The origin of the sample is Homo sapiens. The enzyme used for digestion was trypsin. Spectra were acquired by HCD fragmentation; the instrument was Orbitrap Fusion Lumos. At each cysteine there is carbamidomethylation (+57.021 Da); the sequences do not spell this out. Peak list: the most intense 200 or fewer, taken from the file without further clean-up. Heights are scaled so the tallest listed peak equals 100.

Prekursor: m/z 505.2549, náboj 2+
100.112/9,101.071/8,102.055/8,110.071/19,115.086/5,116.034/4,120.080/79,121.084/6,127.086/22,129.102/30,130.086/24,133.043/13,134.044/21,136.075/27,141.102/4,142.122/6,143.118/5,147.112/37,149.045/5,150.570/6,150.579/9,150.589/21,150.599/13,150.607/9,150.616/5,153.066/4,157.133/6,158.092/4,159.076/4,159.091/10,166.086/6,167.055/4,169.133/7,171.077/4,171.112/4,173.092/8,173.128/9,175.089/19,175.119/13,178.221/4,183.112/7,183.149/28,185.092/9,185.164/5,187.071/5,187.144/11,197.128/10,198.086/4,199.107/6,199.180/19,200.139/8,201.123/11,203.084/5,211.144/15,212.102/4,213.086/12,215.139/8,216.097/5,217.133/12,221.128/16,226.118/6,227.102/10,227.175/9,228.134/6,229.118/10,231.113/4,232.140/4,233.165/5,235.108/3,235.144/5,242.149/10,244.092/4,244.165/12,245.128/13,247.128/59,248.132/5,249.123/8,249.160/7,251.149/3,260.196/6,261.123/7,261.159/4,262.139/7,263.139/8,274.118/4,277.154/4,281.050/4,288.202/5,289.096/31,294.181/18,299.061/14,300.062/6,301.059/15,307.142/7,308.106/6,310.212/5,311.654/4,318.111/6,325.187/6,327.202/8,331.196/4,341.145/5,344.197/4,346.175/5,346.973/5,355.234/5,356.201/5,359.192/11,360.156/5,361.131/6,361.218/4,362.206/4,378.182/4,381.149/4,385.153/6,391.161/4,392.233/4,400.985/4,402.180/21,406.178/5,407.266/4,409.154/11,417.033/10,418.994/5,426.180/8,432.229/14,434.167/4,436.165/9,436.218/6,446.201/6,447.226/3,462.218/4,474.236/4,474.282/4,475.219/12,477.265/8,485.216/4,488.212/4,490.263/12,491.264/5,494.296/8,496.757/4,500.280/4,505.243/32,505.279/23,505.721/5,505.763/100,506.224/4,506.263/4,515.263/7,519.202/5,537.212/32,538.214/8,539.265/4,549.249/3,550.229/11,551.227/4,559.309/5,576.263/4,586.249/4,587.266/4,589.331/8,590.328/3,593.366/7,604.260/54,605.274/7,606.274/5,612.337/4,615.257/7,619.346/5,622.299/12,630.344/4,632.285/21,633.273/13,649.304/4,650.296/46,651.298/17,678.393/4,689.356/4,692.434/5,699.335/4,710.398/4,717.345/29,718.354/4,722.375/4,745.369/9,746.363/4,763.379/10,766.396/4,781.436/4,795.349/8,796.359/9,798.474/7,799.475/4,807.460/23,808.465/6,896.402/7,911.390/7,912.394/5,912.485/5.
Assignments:
immonium F: 120.080
y2: 247.128
b5: 650.296
b4: 537.212
CQL internal: 402.180
y1: 134.044
b5-H2O: 632.285
b5 M+1: 651.298
a2: 221.128
immonium C(cam): 133.043
b5-NH3: 633.273
a5: 622.299
b3: 409.154
b6: 763.379
y2-H2O: 229.118
b6-H2O: 745.369
FCQ internal: 436.165
b2: 249.123
b4 M+1: 538.214
immonium Q: 101.071
CQLI internal: 515.263
immonium F M+1: 121.084
b4-H2O: 519.202
y2 M+1: 248.132
QLI internal: 355.234
y1-H2O: 116.034
b2-H2O: 231.113
FCQL internal: 549.249
ID: TFCQLILD
Confidence: 0.99
Runners-up: none
PTMs: only the fixed ones; Mass error: +0.2 ppm; Matched intensity: 24%; Cleavages seen: 6 of 7; Source protein: Elongation factor 2 (EEF2, P13639); Species: Homo sapiens; Measured neutral mass: 1008.495 Da